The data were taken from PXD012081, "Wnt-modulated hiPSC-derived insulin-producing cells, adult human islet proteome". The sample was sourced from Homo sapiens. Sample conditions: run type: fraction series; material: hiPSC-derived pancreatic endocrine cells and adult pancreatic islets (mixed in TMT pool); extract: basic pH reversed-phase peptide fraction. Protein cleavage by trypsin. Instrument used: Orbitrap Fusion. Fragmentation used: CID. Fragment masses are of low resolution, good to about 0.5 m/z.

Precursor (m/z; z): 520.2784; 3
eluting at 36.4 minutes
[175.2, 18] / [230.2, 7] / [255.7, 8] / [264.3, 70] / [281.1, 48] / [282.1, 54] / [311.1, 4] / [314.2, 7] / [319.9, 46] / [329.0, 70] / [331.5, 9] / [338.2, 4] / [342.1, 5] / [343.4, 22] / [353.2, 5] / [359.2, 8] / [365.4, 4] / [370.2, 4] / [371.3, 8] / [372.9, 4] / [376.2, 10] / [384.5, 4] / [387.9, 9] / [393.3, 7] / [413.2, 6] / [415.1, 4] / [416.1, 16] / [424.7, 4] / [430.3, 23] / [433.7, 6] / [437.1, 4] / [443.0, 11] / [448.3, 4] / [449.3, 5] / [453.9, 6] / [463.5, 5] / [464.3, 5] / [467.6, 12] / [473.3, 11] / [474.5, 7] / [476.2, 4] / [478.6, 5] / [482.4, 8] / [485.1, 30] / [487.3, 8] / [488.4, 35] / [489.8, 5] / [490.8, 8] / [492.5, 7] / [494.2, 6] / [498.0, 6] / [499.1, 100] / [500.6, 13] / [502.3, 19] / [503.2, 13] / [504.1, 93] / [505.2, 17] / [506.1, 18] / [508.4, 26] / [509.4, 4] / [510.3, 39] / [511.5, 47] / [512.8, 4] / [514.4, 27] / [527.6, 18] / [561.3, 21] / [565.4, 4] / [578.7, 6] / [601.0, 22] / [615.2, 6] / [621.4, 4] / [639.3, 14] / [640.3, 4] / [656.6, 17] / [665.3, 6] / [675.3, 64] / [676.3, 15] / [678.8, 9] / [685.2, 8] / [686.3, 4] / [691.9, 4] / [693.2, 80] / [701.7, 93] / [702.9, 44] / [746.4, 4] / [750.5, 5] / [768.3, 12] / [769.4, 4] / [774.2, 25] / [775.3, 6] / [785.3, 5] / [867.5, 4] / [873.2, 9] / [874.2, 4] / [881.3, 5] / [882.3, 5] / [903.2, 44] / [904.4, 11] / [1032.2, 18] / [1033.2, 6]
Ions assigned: 175.2 y1, 264.3 y4 2+, 329.0 y5 2+, 785.3 y6, 393.3 y6 2+, 443.0 y7 2+, 601.0 y10 2+, 359.2 b1, 561.3 b3, 675.3 b4, 774.2 b5, 387.9 b5 2+, 903.2 b6, 693.2 b10 2+, 430.3 y3 or b2, 514.4 prec-H2O 3+, 676.3 b4 isotope, 775.3 b5 isotope, 904.4 b6 isotope
Proposed sequence: (tmt)-EAMNVEEPVRR (prob. 0.99)
Elemental formula: C62[13C]4H112N19[15N]O21S | Theoretical neutral mass: 1557.8136 Da | Mass error: -0.2 ppm | Intensity explained: 31% | Bonds covered: 7 of 10 | Species: Homo sapiens | Precursor neutral mass: 1557.813 Da | Residues whose order the peaks leave open: A2-M3, P8-R10